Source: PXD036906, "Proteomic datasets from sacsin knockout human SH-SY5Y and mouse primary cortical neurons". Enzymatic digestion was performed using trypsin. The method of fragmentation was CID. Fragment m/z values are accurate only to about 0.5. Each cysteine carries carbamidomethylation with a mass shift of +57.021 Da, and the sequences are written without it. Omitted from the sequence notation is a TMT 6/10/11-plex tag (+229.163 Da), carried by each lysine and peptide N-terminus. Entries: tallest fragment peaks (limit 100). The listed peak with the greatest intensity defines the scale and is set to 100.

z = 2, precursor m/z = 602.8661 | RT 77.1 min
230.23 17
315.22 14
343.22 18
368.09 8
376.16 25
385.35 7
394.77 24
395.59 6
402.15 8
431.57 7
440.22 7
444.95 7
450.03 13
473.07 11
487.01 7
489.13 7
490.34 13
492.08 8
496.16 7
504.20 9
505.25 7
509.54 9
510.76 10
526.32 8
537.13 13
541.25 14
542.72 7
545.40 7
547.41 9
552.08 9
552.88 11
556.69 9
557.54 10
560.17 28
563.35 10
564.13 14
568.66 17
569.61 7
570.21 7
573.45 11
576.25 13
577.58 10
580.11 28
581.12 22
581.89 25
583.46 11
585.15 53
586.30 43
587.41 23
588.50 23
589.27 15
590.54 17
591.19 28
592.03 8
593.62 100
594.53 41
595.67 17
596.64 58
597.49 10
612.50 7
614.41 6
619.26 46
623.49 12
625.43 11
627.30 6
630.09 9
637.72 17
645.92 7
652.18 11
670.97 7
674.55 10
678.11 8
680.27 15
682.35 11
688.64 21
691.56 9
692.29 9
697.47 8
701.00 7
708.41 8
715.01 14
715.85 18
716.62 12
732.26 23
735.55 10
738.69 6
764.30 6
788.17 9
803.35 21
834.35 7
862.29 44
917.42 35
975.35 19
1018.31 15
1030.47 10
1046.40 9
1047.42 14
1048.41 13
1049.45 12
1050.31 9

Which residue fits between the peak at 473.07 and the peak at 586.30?
The residue mass of leucine or isoleucine (L/I) is 113.08, which matches the gap of 113.23.

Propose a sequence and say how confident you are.
1. LFEIANLR (confidence 0.99)

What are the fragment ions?
315.22	a1
343.22	b1
402.15	y3
473.07	y4
490.34	b2
586.30	y5
591.19	a3
593.62	parent-18^2
619.26	b3
732.26	b4
803.35	b5
862.29	y7
917.42	b6
1030.47	b7

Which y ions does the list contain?
y3, y4, y5 and y7.

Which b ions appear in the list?
b1, b2, b3, b4, b5, b6 and b7.

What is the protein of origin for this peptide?
Synaptic vesicle membrane protein VAT-1 homolog-like (Vat1l, Q80TB8), residues 170 to 177; the same sequence is also encoded elsewhere (other genes: 1).

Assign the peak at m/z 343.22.
The ion observed at m/z 343.22 is b1. It represents the first residue (L), charge 1+.